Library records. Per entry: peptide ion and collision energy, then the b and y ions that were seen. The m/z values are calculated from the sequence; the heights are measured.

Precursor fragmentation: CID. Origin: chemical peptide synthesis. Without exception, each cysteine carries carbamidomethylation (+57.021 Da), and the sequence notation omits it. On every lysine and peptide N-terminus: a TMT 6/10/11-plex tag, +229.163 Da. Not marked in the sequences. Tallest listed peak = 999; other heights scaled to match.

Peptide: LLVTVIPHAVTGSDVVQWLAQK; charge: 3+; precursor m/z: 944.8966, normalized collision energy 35
343.254 [30] <b(1)>
376.276 [190] <y(1)>
456.338 [60] <b(2)>
504.334 [190] <y(2)>
551.863 [220] <b(8)(2+)>
555.407 [80] <b(3)>
575.371 [450] <y(3)>
587.381 [250] <b(9)(2+)>
636.916 [210] <b(10)(2+)>
656.454 [90] <b(4)>
658.382 [20] <y(9)(2+)>
687.440 [110] <b(11)(2+)>
688.456 [450] <y(4)>
701.898 [20] <y(10)(2+)>
715.950 [90] <b(12)(2+)>
730.409 [10] <y(11)(2+)>
755.523 [280] <b(5)>
759.466 [70] <b(13)(2+)>
780.933 [10] <y(12)(2+)>
816.980 [519] <b(14)(2+)>
830.467 [10] <y(13)(2+)>
865.986 [40] <y(14)(2+)>
866.514 [509] <b(15)(2+)>
868.607 [819] <b(6)>
874.535 [460] <y(5)>
916.048 [340] <b(16)(2+)>
965.660 [60] <b(7)>
980.077 [999] <b(17)(2+)>
983.041 [330] <y(16)(2+)>
1002.593 [450] <y(6)>
1039.583 [20] <y(17)(2+)>
1073.117 [709] <b(18)(2+)>
1089.118 [10] <y(18)(2+)>
1101.662 [410] <y(7)>
1102.719 [250] <b(8)>
1129.659 [689] <b(19)(2+)>
1139.641 [30] <y(19)(2+)>
1165.178 [509] <b(20)(2+)>
1173.756 [90] <b(9)>
1189.176 [30] <y(20)(2+)>
1200.730 [150] <y(8)>
1229.207 [470] <b(21)(2+)>
1245.718 [40] <y(21)(2+)>
1272.824 [60] <b(10)>
1315.757 [80] <y(9)>
1373.872 [20] <b(11)>
1402.789 [70] <y(10)>
1430.893 [10] <b(12)>
1459.811 [150] <y(11)>
1560.858 [160] <y(12)>
1632.952 [10] <b(14)>
1659.927 [70] <y(13)>
1730.964 [40] <y(14)>
1732.021 [40] <b(15)>
1831.089 [20] <b(16)>

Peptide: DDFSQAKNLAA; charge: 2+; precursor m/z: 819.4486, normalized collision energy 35
274.176 [26] <y(3)>
345.197 [184] <b(1)>
388.219 [26] <y(4)>
460.224 [368] <b(2)>
472.790 [13] <y(7)(2+)>
516.306 [13] <y(8)(2+)>
589.840 [26] <y(9)(2+)>
607.292 [79] <b(3)>
625.843 [276] <b(7)(2+)>
647.354 [53] <y(10)(2+)>
682.864 [776] <b(8)(2+)>
694.325 [79] <b(4)>
739.406 [999] <b(9)(2+)>
745.477 [171] <y(5)>
774.925 [710] <b(10)(2+)>
822.383 [26] <b(5)>
893.420 [66] <b(6)>
944.573 [53] <y(7)>
1031.605 [79] <y(8)>
1178.673 [237] <y(9)>
1250.678 [26] <b(7)>
1293.700 [131] <y(10)>

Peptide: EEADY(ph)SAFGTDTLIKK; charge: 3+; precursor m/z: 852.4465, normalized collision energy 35
359.213 [50] <b(1)>
367.270 [30] <y(2)(2+)>
376.276 [90] <y(1)>
423.812 [40] <y(3)(2+)>
480.355 [40] <y(4)(2+)>
488.255 [100] <b(2)>
530.878 [420] <y(5)(2+)>
559.292 [40] <b(3)>
588.392 [50] <y(6)(2+)>
638.916 [40] <y(7)(2+)>
667.426 [140] <y(8)(2+)>
674.319 [210] <b(4)>
733.534 [130] <y(2)>
740.961 [110] <y(9)(2+)>
776.479 [50] <y(10)(2+)>
819.995 [999] <y(11)(2+)>
846.618 [30] <y(3)>
917.349 [30] <b(5)>
941.510 [210] <y(12)(2+)>
959.702 [30] <y(4)>
999.023 [60] <y(13)(2+)>
1004.381 [20] <b(6)>
1034.542 [110] <y(14)(2+)>
1060.749 [50] <y(5)>
1075.418 [80] <b(7)>
1090.532 [150] <b(15)(2+)>
1099.063 [30] <y(15)(2+)>
1175.776 [20] <y(6)>
1222.487 [70] <b(8)>
1279.508 [20] <b(9)>
1333.846 [30] <y(8)>
1495.583 [100] <b(11)>